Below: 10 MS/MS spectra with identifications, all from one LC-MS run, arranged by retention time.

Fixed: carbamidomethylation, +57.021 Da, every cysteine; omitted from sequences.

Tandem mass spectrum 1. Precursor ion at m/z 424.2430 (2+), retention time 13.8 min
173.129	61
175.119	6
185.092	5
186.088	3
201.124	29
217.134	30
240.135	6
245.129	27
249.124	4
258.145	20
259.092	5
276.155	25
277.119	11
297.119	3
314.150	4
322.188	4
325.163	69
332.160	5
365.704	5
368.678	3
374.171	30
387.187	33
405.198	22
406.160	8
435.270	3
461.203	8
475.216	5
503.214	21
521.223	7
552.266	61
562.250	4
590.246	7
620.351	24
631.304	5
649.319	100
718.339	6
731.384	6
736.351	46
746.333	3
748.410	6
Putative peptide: VQGQLFR (strong, 90%)
Mods: none
Monoisotopic mass: 846.4712 Da
Assignments:
  175.119 y1
  322.188 y2
  435.270 y3
  620.351 y5
  748.410 y6
  731.384 y6-NH3

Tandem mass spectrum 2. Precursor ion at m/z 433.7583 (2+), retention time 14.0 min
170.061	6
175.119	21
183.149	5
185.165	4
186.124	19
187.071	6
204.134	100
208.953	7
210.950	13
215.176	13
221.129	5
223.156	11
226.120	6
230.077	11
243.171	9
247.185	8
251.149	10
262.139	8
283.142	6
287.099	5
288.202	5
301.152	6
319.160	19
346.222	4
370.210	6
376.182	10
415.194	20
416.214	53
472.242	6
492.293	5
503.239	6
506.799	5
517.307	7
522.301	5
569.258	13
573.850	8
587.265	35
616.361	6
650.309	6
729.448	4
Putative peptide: HLLAGLDK (strong, 90%)
Mods: none
Monoisotopic mass: 865.5022 Da
Source protein: Periplakin (PPL, M3YTV4)
Assignments:
  262.139 y2
  616.361 y6
  729.448 y7
  251.149 b2
  492.293 b5
  346.222 b3-H2O
  223.156 a2

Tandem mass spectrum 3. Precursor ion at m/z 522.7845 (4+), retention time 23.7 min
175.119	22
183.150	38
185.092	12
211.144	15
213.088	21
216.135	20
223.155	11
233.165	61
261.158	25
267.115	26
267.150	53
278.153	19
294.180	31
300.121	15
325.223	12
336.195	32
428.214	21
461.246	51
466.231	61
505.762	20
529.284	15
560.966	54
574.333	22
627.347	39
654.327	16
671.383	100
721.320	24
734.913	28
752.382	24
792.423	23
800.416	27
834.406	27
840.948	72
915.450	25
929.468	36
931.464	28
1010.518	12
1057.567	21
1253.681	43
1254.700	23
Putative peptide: IFFPDSKPVKEEPLSQAR (very strong, 99%)
Mods: none
Monoisotopic mass: 2087.1051 Da
Assignments:
  175.119 y1
  461.246 y4
  574.333 y5
  671.383 y6
  336.195 y6(2+)
  800.416 y7
  929.468 y8
  1057.567 y9
  529.284 y9(2+)
  1253.681 y11
  627.347 y11(2+)
  734.913 y13(2+)
  792.423 y14(2+)
  840.948 y15(2+)
  560.966 y15(3+)
  261.158 b2
  915.450 b8-NH3
  233.165 a2
  183.150 int PL-CO
  185.092 int PD-CO
  211.144 int PL
  213.088 int PD
  216.135 int SK
  300.121 int PDS
  325.223 int KPV
  428.214 int PDSK

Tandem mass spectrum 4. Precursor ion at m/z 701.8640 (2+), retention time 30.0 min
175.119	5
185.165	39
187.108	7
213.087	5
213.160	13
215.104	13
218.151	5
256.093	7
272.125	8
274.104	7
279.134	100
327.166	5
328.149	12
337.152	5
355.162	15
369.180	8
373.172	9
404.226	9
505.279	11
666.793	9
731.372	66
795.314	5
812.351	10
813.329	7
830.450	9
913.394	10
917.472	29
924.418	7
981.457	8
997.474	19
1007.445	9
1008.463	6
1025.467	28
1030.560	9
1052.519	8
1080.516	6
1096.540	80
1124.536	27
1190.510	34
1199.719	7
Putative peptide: VDGTISVPETWAK (very strong, 99%)
Mods: none
Monoisotopic mass: 1401.7140 Da
Source protein: Tektin (TEKT5, M3YT93)
Assignments:
  218.151 y2
  404.226 y3
  505.279 y4
  731.372 y6
  830.450 y7
  917.472 y8
  1030.560 y9
  215.104 b2
  272.125 b3
  373.172 b4
  355.162 b4-H2O
  187.108 a2
  256.093 int DGT-H2O
  274.104 int DGT
  328.149 int PET

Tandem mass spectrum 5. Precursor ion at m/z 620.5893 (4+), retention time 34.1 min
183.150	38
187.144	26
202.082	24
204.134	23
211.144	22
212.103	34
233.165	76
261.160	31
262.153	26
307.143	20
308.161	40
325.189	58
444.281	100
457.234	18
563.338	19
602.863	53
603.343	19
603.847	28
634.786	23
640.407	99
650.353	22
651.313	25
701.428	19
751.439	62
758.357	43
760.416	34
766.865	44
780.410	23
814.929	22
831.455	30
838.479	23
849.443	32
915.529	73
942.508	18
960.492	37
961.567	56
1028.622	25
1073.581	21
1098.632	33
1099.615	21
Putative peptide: KGDVGKPLFLTSYIEAGKLEEGK (strong, 90%)
Mods: none
Monoisotopic mass: 2478.3370 Da
Assignments:
  204.134 y2
  760.416 y7
  831.455 y8
  960.492 y9
  1073.581 y10
  457.234 b5

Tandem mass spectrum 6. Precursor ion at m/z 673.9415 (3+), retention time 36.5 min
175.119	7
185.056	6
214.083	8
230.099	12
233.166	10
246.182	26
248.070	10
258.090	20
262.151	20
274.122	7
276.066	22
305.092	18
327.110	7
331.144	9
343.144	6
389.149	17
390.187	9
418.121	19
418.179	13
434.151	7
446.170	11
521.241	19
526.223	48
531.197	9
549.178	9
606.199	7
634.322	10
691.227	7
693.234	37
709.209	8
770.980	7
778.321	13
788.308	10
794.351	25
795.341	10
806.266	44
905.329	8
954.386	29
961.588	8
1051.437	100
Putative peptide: SCGLCDLYPCCLCDVK (very strong, 99%)
Mods: only the fixed ones
Monoisotopic mass: 2018.8028 Da
Source protein: Outer dense fiber protein 1 (ODF1, M3YUL5)
Assignments:
  246.182 y2
  521.241 y4
  634.322 y5
  794.351 y6
  954.386 y7
  1051.437 y8
  526.223 y8(2+)
  248.070 b2
  305.092 b3
  418.179 b4
  693.234 b6
  788.308 b7-H2O
  258.090 int PC
  274.122 int LC
  276.066 int CD
  331.144 int CGL
  389.149 int LCD
  418.121 int PCC
  434.151 int CCL
  446.170 int GLCD
  549.178 int CLCD
  806.266 int PCCLCD

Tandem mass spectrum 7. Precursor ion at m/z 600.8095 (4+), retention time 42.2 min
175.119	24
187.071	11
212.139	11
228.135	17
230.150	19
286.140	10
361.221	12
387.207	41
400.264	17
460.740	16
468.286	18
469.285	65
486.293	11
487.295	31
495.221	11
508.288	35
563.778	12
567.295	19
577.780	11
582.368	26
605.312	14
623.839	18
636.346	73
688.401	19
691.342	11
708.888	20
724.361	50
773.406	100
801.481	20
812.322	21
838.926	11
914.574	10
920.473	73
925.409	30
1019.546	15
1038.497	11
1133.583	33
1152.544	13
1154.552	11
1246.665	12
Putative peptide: TKLEDHMEGIINVFHQFSVR (very strong, 99%)
Mods: none
Monoisotopic mass: 2399.2056 Da
Assignments:
  175.119 y1
  361.221 y3
  508.288 y4
  636.346 y5
  773.406 y6
  387.207 y6(2+)
  920.473 y7
  460.740 y7(2+)
  1019.546 y8
  1133.583 y9
  567.295 y9(2+)
  1246.665 y10
  623.839 y10(2+)
  708.888 y12(2+)
  838.926 y14(2+)
  605.312 y15(3+)
  230.150 b2
  724.361 b6
  1154.552 b10
  577.780 b10(2+)
  691.342 b12(2+)
  212.139 b2-H2O
  187.071 int EG
  228.135 int IN
  495.221 int LEDH

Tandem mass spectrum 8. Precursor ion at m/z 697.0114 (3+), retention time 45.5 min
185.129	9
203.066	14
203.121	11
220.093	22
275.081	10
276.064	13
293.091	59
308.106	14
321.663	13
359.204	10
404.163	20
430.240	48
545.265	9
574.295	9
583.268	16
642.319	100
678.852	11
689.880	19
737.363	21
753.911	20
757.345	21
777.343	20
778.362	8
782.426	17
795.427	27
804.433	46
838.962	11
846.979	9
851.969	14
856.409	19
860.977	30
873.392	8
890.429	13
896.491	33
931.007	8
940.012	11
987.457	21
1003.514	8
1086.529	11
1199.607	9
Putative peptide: ALEDANYILVMVDPDAPSR (very strong, 99%)
Mods: none
Monoisotopic mass: 2088.0198 Da
Assignments:
  359.204 y3
  430.240 y4
  545.265 y5
  642.319 y6
  321.663 y6(2+)
  757.345 y7
  856.409 y8
  987.457 y9
  1086.529 y10
  1199.607 y11
  185.129 b2
  777.343 b7
  890.429 b8
  1003.514 b9
  873.392 b8-NH3

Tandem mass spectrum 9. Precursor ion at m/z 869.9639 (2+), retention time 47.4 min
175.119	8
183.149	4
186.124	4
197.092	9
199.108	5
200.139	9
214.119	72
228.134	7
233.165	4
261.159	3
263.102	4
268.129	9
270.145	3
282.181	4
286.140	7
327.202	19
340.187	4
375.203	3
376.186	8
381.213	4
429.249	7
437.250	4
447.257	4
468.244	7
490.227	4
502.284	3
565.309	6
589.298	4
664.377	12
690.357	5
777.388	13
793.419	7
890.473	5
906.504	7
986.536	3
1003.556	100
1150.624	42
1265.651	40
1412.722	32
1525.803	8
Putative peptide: VNLFDFPLEVQYVR (very strong, 99%)
Mods: none
Monoisotopic mass: 1737.9090 Da
Assignments:
  175.119 y1
  437.250 y3
  565.309 y4
  664.377 y5
  793.419 y6
  906.504 y7
  1003.556 y8
  502.284 y8(2+)
  1150.624 y9
  1265.651 y10
  1412.722 y11
  1525.803 y12
  214.119 b2
  327.202 b3
  589.298 b5
  986.536 y8-NH3
  197.092 b2-NH3
  186.124 a2
  200.139 int NL-CO
  228.134 int NL
  233.165 int LF-CO
  261.159 int LF
  263.102 int FD
  340.187 int PLE
  375.203 int NLF
  376.186 int LFD
  490.227 int NLFD

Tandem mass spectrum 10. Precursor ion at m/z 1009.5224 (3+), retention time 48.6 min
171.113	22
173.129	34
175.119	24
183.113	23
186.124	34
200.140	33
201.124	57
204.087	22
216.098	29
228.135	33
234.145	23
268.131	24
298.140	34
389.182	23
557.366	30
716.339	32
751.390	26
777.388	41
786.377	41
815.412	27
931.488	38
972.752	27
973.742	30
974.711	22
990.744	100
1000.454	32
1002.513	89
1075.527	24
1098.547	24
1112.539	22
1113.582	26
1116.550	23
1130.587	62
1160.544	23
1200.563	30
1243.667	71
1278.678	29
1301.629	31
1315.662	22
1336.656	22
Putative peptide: KLEDQLQCGQLEEVILQAENELSLAR (strong, 90%)
Mods: only the fixed ones
Monoisotopic mass: 3025.5390 Da
Assignments:
  175.119 y1
  931.488 y8
  1002.513 y9
  1130.587 y10
  1243.667 y11
  1200.563 b10
  786.377 b13(2+)

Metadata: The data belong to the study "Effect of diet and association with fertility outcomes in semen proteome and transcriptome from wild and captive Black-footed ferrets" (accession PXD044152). The sample analysed here came from Mustela nigripes. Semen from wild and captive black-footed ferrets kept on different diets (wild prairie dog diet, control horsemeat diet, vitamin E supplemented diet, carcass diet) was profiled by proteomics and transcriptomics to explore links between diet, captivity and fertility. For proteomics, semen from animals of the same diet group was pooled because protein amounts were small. Sample conditions: material: semen (pooled by diet group); method: C18 nanoLC 60 min, Orbitrap Exploris 480, data-dependent acquisition. Protease used: trypsin.